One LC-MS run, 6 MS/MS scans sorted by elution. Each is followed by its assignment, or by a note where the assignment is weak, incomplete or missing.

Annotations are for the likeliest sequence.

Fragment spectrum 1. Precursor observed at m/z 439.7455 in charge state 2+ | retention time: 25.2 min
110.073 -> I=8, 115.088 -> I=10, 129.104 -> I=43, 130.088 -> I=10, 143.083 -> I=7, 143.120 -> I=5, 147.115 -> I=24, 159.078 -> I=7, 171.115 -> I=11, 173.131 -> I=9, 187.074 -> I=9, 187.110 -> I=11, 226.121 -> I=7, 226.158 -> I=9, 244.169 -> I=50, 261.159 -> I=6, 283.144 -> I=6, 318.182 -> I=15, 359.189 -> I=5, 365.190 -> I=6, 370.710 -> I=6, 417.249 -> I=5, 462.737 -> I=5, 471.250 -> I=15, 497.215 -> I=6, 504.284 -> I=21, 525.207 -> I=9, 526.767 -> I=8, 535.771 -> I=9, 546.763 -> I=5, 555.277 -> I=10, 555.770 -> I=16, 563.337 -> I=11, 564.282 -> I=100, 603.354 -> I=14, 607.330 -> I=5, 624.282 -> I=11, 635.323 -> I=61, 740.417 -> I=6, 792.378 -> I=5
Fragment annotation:
147.115,y1
244.169,y2
359.189,y3
635.323,b5
129.104,y1-H2O
130.088,y1-NH3
173.131,a2
Sequences that fit: {"LSYRDPK": 0.90}

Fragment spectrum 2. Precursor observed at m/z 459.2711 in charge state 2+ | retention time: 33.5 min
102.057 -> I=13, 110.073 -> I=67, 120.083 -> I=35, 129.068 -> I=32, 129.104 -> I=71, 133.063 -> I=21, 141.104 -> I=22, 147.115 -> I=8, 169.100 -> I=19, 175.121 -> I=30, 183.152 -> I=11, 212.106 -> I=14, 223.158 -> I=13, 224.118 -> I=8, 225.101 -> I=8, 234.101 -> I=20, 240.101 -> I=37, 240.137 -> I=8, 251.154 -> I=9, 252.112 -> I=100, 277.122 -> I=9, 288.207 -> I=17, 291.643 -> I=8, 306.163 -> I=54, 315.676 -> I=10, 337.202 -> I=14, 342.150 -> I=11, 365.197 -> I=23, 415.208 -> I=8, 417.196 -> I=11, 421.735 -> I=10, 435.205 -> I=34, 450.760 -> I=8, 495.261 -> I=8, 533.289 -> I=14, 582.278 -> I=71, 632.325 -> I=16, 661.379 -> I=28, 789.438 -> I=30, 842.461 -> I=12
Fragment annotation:
175.121,y1
288.207,y2
661.379,y5
789.438,y6
240.137,b2-NH3
450.760,parent-NH3++
Sequences that fit: {"KQMLEIR": 0.90}

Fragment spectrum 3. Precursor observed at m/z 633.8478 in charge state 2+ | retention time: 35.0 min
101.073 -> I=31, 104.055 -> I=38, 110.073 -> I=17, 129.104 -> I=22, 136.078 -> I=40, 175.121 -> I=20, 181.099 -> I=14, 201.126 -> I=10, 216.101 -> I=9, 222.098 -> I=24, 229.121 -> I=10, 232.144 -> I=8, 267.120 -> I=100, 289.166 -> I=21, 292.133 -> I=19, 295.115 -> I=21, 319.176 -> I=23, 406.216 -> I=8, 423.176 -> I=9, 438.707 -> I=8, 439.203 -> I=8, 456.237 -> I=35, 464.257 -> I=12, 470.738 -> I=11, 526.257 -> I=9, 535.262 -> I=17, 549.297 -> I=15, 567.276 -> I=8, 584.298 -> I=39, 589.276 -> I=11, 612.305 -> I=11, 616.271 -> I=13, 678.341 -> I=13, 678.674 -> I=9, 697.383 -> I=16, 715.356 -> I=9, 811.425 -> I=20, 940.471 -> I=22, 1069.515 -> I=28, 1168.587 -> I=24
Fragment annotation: -
Sequences that fit: {"KSASPSTLFNSK": 0.60, "another sequence or form": 0.40}

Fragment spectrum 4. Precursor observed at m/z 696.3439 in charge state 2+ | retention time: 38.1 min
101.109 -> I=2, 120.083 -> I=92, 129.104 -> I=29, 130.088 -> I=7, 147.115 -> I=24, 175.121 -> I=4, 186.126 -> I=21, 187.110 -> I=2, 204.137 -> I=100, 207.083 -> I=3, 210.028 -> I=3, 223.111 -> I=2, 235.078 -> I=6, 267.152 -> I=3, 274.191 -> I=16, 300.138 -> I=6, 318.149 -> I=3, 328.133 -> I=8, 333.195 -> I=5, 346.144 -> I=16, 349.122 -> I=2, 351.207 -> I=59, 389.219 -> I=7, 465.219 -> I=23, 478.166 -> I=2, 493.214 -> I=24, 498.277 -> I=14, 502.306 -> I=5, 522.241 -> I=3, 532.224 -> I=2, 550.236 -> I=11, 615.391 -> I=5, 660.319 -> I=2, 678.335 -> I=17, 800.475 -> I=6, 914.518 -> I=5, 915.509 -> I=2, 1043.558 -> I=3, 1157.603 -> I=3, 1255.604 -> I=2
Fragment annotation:
175.121,y1
274.191,y2
389.219,y3
502.306,y4
615.391,y5
800.475,y7
914.518,y8
1043.558,y9
1157.603,y10
235.078,b2
349.122,b3
478.166,b4
207.083,a2
Sequences that fit: {"M[+15.9949]SNENGQIIDVR": 0.90}
Protein match: Rhodanese-like domain-containing protein (KII88_07230, A0AB35G067)

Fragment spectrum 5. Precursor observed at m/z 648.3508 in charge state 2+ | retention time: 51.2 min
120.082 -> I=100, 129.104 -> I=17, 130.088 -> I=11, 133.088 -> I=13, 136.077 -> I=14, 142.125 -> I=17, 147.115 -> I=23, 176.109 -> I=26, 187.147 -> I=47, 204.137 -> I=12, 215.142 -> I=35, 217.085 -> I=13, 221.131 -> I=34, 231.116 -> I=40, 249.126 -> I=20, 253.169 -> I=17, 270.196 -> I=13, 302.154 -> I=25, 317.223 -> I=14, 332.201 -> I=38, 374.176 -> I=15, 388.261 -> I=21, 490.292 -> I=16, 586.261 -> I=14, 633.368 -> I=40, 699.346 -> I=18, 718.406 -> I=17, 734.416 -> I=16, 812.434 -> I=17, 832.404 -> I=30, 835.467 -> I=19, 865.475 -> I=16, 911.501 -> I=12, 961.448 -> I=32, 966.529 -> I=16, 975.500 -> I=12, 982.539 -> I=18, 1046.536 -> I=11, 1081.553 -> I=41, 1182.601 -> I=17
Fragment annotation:
147.115,y1
490.292,y4
718.406,y6
865.475,y7
966.529,y8
1081.553,y9
1182.601,y10
215.142,b2
129.104,y1-H2O
130.088,y1-NH3
187.147,a2
120.082,immonium F
Sequences that fit: {"LTDTFDITIEK": 0.99}

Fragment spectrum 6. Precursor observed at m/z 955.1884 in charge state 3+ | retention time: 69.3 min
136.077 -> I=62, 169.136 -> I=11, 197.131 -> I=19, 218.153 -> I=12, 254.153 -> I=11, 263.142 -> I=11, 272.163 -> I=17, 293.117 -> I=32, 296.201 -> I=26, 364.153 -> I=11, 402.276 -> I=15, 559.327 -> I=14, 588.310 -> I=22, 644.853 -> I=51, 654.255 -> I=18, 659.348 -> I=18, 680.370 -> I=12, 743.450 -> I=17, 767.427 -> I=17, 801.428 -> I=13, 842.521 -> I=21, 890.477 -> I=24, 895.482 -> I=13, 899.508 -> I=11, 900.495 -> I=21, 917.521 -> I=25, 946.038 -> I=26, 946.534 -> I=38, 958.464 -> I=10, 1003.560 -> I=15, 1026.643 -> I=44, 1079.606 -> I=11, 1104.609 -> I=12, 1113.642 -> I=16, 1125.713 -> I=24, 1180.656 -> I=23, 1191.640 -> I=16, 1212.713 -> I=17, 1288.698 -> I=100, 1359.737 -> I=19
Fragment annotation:
218.153,y2
402.276,y4
890.477,y8
1003.560,y9
1104.609,y10
1191.640,y11
1288.698,y12
644.853,y12++
1359.737,y13
680.370,y13++
272.163,b3
917.521,b9
1113.642,b11
1212.713,b12
254.153,b3-H2O
801.428,b8-NH3
899.508,b9-H2O
900.495,b9-NH3
169.136,int VP-CO
197.131,int VP
263.142,int VY
293.117,int YE
296.201,int VVP
364.153,int YEA
588.310,int PVVYE
659.348,int PVVYEA
136.077,immonium Y
Sequences that fit: {"GLTLNYGVVPVVYEAPSTIDEMIALAK": 0.90}
Protein match: Pyruvate kinase (pyk, A0AB35G0F5)

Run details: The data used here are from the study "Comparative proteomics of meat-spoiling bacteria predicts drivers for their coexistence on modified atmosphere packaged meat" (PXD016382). Sample conditions: material: bacterial cells; medium: meat simulation medium; time: exponential growth phase. Proteins were proteolysed with trypsin. Which instrument and fragmentation? Q Exactive HF-X and HCD.